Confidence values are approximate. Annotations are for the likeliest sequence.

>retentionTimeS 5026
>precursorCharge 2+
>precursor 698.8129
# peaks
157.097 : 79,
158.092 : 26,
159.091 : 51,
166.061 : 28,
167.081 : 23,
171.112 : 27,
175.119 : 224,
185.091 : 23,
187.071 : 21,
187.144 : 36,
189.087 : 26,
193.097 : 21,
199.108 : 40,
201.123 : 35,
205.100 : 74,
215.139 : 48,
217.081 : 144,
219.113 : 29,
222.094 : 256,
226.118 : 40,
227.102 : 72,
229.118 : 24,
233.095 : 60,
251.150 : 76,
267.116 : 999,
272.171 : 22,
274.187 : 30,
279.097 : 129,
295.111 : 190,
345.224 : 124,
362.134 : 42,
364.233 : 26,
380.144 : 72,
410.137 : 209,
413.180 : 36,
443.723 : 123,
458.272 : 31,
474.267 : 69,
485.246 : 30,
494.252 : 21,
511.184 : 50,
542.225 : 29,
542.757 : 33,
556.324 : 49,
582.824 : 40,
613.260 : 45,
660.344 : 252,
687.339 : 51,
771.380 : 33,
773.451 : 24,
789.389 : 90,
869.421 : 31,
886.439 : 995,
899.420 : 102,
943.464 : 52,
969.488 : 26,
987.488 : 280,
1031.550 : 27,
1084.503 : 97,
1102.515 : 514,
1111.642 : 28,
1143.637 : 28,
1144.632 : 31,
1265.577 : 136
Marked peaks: y1-NH3+ at 158.092; imm(W) at 159.091; int AV at 171.112; y1+ at 175.119; int DT-CO at 189.087; int TP at 199.108; int DT at 217.081; int PE at 227.102; a2+ at 267.116; y2+ at 274.187; int YD at 279.097; b2+ at 295.111; y3+ at 345.224; int YDT-H2O at 362.134; int YDT at 380.144; b3+ at 410.137; int PEW at 413.180; y7++ at 443.723; y4+ at 474.267; y8-H2O++ at 485.246; y8++ at 494.252; b4+ at 511.184; int PEWE at 542.225; y9-H2O++ at 542.757; int PEWEA at 613.260; y5+ at 660.344; y6-H2O+ at 771.380; y6+ at 789.389; y7-NH3+ at 869.421; y7+ at 886.439; y8+ at 987.488; y9-H2O+ at 1084.503; y9+ at 1102.515; y10+ at 1265.577
Assignment: MYDTPEWEAVR - 99%
Mods: none
Elemental formula: C62H89N15O20S
Monoisotopic mass: 1395.6129 Da
Explained intensity: 79%
Bonds covered: 10 of 10
Species: Ruegeria pomeroyi
Precursor neutral mass: 1395.611 Da
Residues the ladder does not order: none

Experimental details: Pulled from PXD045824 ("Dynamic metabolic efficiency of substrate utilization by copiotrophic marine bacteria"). Organisms in this study: Alteromonas macleodii and Ruegeria pomeroyi DSS-3. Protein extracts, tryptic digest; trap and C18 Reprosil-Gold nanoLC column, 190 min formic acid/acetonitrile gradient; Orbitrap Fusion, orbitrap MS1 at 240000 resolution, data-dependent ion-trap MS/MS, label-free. Sample details: strain: DSS-3; material: cells; medium: acetate. The digesting enzyme was trypsin. Spectrometer: Orbitrap Fusion.